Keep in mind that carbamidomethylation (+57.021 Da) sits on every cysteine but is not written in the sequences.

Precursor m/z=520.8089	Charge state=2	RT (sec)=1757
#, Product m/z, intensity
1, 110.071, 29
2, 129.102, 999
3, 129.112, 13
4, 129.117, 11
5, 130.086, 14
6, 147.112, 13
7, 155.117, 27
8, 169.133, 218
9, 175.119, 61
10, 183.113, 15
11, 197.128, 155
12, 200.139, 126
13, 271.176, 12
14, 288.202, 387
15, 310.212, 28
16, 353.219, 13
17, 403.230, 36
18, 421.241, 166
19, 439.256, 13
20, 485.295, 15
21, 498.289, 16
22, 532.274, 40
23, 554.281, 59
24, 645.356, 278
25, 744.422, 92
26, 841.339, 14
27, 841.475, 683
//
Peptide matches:
#1 AKPVLEDLR [confident, 99%]
Molecular formula: C46H81N13O14; Monoisotopic mass: 1039.6026 Da; Precursor error: +0.6 ppm; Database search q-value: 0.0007; Protein: Apolipoprotein A-I (APOA1, P15497); Residues: 229-237; Protein's organism: Bos taurus; Order not shown by the fragments: none
Peaks accounted for: {"y1": 175.119, "y2": 288.202, "y3": 403.230, "y4": 532.274, "y5": 645.356, "y6": 744.422, "y7": 841.475, "y7 2+": 421.241, "y8 2+": 485.295, "b2": 200.139, "y2-NH3": 271.176, "b2-NH3": 183.113, "int PV-CO": 169.133, "int PV": 197.128, "int PVL": 310.212, "int PVLE": 439.256, "int PVLED": 554.281, "R immonium": 129.112}

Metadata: The sample was prepared from Homo sapiens. Conditions of this sample: strain: LN308 glioblastoma cell line; material: conditioned medium (secretome); medium: serum-free DMEM; extract: ethanol-precipitated proteins, tryptic digest. The protease used was trypsin. Run on Q Exactive, fragmented with HCD.